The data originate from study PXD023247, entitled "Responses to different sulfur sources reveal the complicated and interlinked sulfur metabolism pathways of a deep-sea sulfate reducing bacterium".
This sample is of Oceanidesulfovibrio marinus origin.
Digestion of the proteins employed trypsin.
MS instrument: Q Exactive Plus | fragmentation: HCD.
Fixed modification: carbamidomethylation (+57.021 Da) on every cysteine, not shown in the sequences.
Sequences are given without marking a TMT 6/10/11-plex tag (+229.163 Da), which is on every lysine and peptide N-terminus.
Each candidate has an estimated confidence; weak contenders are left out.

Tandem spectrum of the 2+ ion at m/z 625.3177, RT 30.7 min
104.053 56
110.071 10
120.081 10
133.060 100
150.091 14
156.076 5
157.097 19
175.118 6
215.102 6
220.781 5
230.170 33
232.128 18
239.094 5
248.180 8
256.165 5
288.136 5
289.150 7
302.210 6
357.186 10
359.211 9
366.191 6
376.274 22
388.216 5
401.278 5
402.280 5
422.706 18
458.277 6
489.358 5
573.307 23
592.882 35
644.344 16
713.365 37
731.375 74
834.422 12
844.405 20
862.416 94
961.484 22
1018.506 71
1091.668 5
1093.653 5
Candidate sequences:
  EVDASMVGVN (prob. 99%)
Mods: only the fixed ones
Chemical formula: C49[13C]4H89N12[15N]O19S
Calculated mass: 1248.6223 Da
Error: -1.2 ppm
Share of listed intensity explained: 78%
Backbone bonds with an ion: 9 of 9
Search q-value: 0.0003
Species: Oceanidesulfovibrio marinus
Order not shown by the fragments: none
Peak assignments:
104.053 56 imm(M)
110.071 10 n/a
120.081 10 n/a
133.060 100 y1
150.091 14 n/a
156.076 5 n/a
157.097 19 int. VG
175.118 6 n/a
215.102 6 y2-NH3
220.781 5 n/a
230.170 33 cleaved tag
232.128 18 y2
239.094 5 n/a
248.180 8 n/a
256.165 5 int. VGV
288.136 5 int. MVG
289.150 7 y3
302.210 6 n/a
357.186 10 n/a
359.211 9 b1
366.191 6 n/a
376.274 22 n/a
388.216 5 y4
401.278 5 n/a
402.280 5 n/a
422.706 18 n/a
458.277 6 b2
489.358 5 n/a
573.307 23 b3
592.882 35 n/a
644.344 16 b4
713.365 37 b5-H2O
731.375 74 b5
834.422 12 a6
844.405 20 b6-H2O
862.416 94 b6
961.484 22 b7
1018.506 71 b8
1091.668 5 n/a
1093.653 5 n/a